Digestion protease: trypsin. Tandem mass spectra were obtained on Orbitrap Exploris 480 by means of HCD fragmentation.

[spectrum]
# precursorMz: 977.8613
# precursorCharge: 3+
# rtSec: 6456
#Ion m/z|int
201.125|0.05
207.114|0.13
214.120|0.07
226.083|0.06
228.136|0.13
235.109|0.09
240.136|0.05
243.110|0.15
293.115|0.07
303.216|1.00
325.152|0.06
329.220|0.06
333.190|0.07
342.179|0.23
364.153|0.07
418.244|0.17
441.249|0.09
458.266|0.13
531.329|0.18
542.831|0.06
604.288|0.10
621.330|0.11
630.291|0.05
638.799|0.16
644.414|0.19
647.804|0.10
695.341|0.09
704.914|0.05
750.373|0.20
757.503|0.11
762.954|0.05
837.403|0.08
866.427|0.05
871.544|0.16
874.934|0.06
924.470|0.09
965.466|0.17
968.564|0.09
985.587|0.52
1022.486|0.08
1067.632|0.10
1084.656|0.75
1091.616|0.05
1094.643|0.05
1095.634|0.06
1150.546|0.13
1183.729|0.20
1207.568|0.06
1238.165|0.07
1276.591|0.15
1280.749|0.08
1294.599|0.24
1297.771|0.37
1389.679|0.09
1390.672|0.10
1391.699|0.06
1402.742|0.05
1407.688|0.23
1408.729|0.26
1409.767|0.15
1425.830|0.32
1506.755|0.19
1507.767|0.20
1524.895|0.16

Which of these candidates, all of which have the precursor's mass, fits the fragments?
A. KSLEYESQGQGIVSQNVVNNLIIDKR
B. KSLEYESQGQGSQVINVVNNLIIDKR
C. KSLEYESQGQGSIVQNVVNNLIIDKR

C

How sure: 99%
Matched peaks: y_2 at 303.216, y_3 at 418.244, y_4 at 531.329, y_5 at 644.414, y_6 at 757.503, y_7 at 871.544, y_8 at 985.587, y_9 at 1084.656, y_9²⁺ at 542.831, y_10 at 1183.729, y_11 at 1297.771, y_12 at 1425.830, y_13 at 1524.895, y_13²⁺ at 762.954, y_20²⁺ at 1091.616, b_3 at 329.220, b_4 at 458.266, b_5 at 621.330, b_6 at 750.373, b_7 at 837.403, b_8 at 965.466, b_9 at 1022.486, b_10 at 1150.546, b_11 at 1207.568, b_11²⁺ at 604.288, b_12 at 1294.599, b_12²⁺ at 647.804, b_13 at 1407.688, b_14 at 1506.755, b_16²⁺ at 874.934, b_17²⁺ at 924.470, y_8-NH3 at 968.564, y_9-NH3 at 1067.632, y_11-NH3 at 1280.749, b_12-H2O at 1276.591, b_12-H2O²⁺ at 638.799, b_13-H2O at 1389.679, b_13-NH3 at 1390.672, b_13-H2O²⁺ at 695.341, b_16-NH3²⁺ at 866.427, internal SL at 201.125, internal NV at 214.120, internal VQ at 228.136, internal QN at 243.110, internal EY at 293.115, internal VQN at 342.179, internal VQNV at 441.249, b_14 M+1 at 1507.767